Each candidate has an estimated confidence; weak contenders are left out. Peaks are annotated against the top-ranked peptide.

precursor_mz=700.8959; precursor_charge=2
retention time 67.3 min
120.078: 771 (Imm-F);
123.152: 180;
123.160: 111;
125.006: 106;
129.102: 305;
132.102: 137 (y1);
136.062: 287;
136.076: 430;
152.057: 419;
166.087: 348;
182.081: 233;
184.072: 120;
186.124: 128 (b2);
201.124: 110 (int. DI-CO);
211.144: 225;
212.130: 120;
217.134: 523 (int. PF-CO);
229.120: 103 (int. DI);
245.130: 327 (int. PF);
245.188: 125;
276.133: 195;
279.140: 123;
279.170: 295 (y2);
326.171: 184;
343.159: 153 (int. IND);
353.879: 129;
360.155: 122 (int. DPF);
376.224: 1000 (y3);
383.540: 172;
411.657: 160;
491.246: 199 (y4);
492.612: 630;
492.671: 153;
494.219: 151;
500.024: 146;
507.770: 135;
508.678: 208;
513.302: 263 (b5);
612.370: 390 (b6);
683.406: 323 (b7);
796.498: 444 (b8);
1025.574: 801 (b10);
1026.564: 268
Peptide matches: {"GKVDIVAINDPFI": 0.99}
Mods: none
Elemental formula: C65H105N15O19
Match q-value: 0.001
Protein's organism: Homo sapiens
Neutral mass: 1399.777 Da

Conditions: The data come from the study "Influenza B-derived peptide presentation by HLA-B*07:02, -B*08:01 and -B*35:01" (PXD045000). The biological source of the sample is Homo sapiens. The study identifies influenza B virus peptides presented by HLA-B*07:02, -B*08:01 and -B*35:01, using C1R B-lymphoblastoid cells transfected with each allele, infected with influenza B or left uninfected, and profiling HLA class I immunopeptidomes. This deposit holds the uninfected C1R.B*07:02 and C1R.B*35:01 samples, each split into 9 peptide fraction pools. The sample: strain: C1R.B*35:01; material: B-lymphoblastoid cells; genotype: transfected with HLA-B*35:01; treatment: uninfected; extract: HLA class I peptides immunopurified with W6/32 antibody; fraction: pool 5. Protease digestion: not performed. Run on Q Exactive.